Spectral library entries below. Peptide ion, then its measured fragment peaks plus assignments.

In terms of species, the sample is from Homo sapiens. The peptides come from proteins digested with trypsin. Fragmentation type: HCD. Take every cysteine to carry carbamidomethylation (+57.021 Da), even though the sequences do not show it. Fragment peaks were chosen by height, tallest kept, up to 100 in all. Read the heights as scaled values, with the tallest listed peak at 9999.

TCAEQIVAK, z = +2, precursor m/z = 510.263
110.0712 2820
119.0815 2232
129.1022 9999 "y1-18"
147.1128 2256 "y1"
173.1285 2055
175.1189 2163
201.1234 1545 "y2-17"
218.1501 875 "y2"
226.1185 769
234.1447 566
240.1344 575
262.0854 879 "b2"
310.1767 308
317.2186 503 "y3"
319.1975 259
329.1453 700 "internal AEQ"
353.1825 337
375.7215 431
430.3026 316 "y4"
442.2290 495 "internal AEQI"
449.2358 294
466.7560 285
482.2260 428
482.2726 338
501.2767 577
530.2582 341
545.2669 638
558.3615 299 "y5"
600.8204 446
616.3692 586
649.3517 991
667.3169 464
687.4025 618 "y6"
716.3576 292
718.4201 357
758.4402 2142 "y7"
762.4004 291
763.3975 328
792.3485 377
808.3531 297
815.4265 304
832.4401 320
833.4439 539
835.4548 760
882.4443 411
902.4653 184
918.4713 293 "y8"
919.4731 308 "y8 isotope"
920.4767 785
995.5148 402
1059.5135 367
Confidence: firm

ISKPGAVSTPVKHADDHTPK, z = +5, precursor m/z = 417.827
110.0711 999 "Imm-H"
129.1021 9999 "y1-18"
147.1127 613 "y1"
155.0814 807 "internal PG"
169.1333 547
198.1233 573 "internal SK-18"
216.1341 1373 "internal SK"
226.1185 1427 "internal PGA"
226.1548 540 "y2-18"
244.1653 2690 "y2"
297.1922 768
299.6925 551
313.2054 261
325.1867 885 "internal PGAV"
325.2218 300 "internal PVK"
345.2118 415 "y3"
354.2126 187 "internal KPGA"
382.2099 178
415.5508 945 "y11(3+)"
424.2181 401
441.2447 522
460.7138 778 "y8(2+)"
524.7615 608 "y9(2+)"
574.2964 505 "y10(2+)"
580.2998 489
586.3038 1483 "y17(3+)"
613.8168 539 "y11-18(2+)"
622.8221 1756 "y11(2+)"
673.3415 336 "y12(2+)"
707.8557 455 "y13-18(2+)"
716.8609 892 "y13(2+)"
757.3786 250
766.3926 265 "y14(2+)"
783.3606 589 "y7"
802.4157 258
821.4200 255 "y16-18(2+)"
830.4254 785 "y16(2+)"
902.4120 272 "y8-18"
920.4188 759 "y8"
951.4526 157
983.4713 131
1001.4732 281
1048.5165 175 "y9"
1189.5627 133
Confidence: firm

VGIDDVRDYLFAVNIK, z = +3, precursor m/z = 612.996
120.0799 3945 "Imm-F"
129.1013 3449 "a2"
130.0853 1706 "y1-17"
147.1117 3789 "y1"
157.0960 2353 "b2"
199.1790 6318
200.1380 1022
214.1170 937
227.1011 1119
227.1737 7167
260.1950 1883 "y2"
285.1537 802 "internal AVN"
340.1839 687
340.2569 366
357.2105 1252 "y3-17"
374.2372 2632 "y3"
385.2052 227 "b4"
425.2048 277
432.2211 432 "internal FAVN"
443.7520 6201
473.3050 1448 "y4"
490.3000 915
500.2934 990
503.2504 641
544.3416 1815 "y5"
547.3201 1730
593.3260 517
660.4041 2095
669.3780 3759 "y11(2+)"
691.4085 1970 "y6"
726.8903 1194 "y12(2+)"
784.4031 2934 "y13(2+)"
784.9048 3310 "y13(2+) isotope"
789.4459 1488
840.9450 1151 "y14(2+)"
841.4475 1832 "y14(2+) isotope"
869.4567 6371 "y15(2+)"
869.9578 8720 "y15(2+) isotope"
886.4967 9999
934.4196 529
964.5176 502
980.4777 211
990.4807 376
999.5802 2715
1033.4872 763 "b9"
1047.5024 1233
1078.5643 519
1095.5015 901
1118.5629 262
1146.5667 502 "b10"
1166.5753 478
1194.5728 1515
1208.5839 406
1237.6078 392
1265.6085 1687
1308.6217 870
1336.6843 492 "a12"
1364.6738 1229 "b12"
1421.6919 590
1450.7207 143
1478.7180 1196
1479.7217 1330
1507.7911 116
1563.8059 352
1591.7948 372
Confidence: firm

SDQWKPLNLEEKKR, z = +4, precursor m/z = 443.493
129.1021 9115
157.0606 5131
159.0915 2401 "Imm-W"
175.0711 3420 "a2"
175.1187 3222 "y1"
183.1490 2328 "internal PL-28"
200.1391 608
203.0659 2922 "b2"
211.1439 1006 "internal PL"
244.0925 1234 "internal DQ"
271.6740 1103 "y4-18(2+)"
298.1548 1893
303.2132 1196 "y2"
315.1814 760 "internal WK"
325.1866 1209 "internal PLN"
331.1244 811 "b3"
376.2239 983 "y9(3+)"
401.7421 1111 "y6(2+)"
431.3083 1189 "y3"
458.7639 2306 "y7(2+)"
480.9500 599 "y11(3+)"
493.2697 564
517.6309 1998
517.9623 4743
560.3508 2571 "y4"
563.8320 9999 "y9(2+)"
601.3499 486
602.3531 681
627.8801 1579 "y10(2+)"
689.3928 3427 "y5"
720.9212 339 "y11(2+)"
733.3694 310
750.3907 412
800.4056 154
802.4772 1394 "y6"
824.4503 175
882.4544 262
899.5002 482 "y7-17"
901.4502 136
916.5205 2639 "y7"
952.5499 189
1012.5739 114 "y8-17"
1029.6013 763 "y8"
1040.5781 353
1109.6425 104
1126.6595 850 "y9"
Confidence: firm